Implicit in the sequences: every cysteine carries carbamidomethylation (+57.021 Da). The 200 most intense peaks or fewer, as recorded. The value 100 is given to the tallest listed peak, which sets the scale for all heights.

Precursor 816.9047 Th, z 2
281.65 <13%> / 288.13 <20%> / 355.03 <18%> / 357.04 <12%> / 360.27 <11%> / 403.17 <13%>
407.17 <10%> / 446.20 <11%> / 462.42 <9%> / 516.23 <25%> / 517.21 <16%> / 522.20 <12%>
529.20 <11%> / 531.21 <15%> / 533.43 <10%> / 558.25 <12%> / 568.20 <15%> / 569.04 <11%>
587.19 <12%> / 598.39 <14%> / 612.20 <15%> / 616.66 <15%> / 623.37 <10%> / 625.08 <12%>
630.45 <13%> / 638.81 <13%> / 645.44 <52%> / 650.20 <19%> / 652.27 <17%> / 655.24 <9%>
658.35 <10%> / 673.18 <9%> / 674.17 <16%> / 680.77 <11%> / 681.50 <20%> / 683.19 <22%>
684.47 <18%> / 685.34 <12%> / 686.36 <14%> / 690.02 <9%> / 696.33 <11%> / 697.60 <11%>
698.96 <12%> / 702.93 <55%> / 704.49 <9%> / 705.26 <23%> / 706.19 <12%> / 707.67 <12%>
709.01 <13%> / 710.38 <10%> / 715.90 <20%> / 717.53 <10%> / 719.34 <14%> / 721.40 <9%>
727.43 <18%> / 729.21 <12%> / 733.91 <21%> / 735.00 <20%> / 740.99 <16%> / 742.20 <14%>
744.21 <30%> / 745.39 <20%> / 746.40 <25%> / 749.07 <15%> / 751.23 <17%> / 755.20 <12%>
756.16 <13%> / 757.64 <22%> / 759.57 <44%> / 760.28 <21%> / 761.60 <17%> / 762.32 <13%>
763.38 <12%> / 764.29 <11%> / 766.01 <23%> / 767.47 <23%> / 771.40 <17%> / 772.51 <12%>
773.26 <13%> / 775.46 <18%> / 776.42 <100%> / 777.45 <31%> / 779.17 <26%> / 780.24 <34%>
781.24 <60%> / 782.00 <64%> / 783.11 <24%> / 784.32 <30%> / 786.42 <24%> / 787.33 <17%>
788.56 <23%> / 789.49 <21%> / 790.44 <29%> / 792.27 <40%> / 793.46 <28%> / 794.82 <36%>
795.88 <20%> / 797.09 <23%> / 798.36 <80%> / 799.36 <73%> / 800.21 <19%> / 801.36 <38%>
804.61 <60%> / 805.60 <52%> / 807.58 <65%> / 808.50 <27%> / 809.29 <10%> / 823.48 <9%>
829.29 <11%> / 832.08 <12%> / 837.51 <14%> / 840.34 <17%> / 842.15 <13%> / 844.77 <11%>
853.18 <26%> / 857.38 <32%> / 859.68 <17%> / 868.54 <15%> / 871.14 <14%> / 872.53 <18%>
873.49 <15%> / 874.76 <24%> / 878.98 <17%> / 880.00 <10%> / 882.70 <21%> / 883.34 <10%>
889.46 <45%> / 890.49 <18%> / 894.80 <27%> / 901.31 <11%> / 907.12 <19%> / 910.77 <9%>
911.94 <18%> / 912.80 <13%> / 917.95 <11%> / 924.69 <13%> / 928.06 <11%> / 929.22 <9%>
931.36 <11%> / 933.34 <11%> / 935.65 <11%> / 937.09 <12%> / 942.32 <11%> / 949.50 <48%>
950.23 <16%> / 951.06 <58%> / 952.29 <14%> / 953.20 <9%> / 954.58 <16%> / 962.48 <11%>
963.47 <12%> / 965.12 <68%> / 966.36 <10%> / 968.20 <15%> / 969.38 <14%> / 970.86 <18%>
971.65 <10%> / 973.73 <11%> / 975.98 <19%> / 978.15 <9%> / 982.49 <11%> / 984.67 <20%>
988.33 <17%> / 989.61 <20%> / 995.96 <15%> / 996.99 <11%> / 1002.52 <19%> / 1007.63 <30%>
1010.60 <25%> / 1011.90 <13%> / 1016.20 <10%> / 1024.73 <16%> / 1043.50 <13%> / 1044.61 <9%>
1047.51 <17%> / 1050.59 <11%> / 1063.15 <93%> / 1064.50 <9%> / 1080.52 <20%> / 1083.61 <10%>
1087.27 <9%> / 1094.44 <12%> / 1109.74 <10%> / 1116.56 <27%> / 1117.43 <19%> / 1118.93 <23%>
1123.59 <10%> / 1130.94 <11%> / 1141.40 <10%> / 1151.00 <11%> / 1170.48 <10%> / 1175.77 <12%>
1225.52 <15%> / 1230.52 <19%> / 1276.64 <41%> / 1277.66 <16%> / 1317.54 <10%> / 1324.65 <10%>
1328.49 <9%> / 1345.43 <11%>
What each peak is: 776.42 = y_6, 807.58 = p-H2O 2+, 702.93 = y_12 2+, 645.44 = y_5, 889.46 = y_7, 759.57 = y_13 2+, 1276.64 = y_10, 857.38 = b_8, 777.45 = y_6 M+1, 1116.56 = y_9, 516.23 = y_4, 288.13 = y_2, 1230.52 = b_11, 1002.52 = y_8, 890.49 = y_7 M+1, 517.21 = b_5, 1277.66 = y_10 M+1, 403.17 = y_3
Sequences that fit: {"DIGACNLLMELDLR": "99%"}
PTMs: only the fixed ones
Calculated monoisotopic mass: 1631.8011 Da
Mass error: -3.8 ppm
Share of listed intensity explained: 16%
Backbone bonds with an ion: 11 of 13
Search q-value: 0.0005
Neutral mass: 1631.795 Da

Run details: The peptides come from proteins digested with trypsin. The fragments were produced by CID. Expect fragment mass errors of up to 0.5 m/z.